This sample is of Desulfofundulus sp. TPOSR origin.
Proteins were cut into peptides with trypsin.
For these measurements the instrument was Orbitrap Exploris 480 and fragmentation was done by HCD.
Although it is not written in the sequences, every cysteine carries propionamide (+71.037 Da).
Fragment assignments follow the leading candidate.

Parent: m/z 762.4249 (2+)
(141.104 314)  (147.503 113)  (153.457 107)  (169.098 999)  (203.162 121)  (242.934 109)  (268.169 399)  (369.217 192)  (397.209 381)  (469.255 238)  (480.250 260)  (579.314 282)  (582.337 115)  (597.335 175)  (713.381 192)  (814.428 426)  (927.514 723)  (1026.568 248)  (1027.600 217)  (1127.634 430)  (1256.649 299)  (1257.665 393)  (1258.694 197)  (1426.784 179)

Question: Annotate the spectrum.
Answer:
y5	469.255
y6	582.337
y7	713.381
y8	814.428
y9	927.514
y10	1026.568
y11	1127.634
y14	1426.784
b2	169.098
b3	268.169
b4	397.209
b6	597.335
b5-H2O	480.250
b6-H2O	579.314
a2	141.104
a4	369.217

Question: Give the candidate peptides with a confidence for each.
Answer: PAVETVLTMLHAGGK (good, 90%)

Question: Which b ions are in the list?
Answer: b2, b3, b4 and b6.

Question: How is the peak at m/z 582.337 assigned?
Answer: m/z 582.337 is identified as y6, representing the last 6 residues (LHAGGK), charge 1+.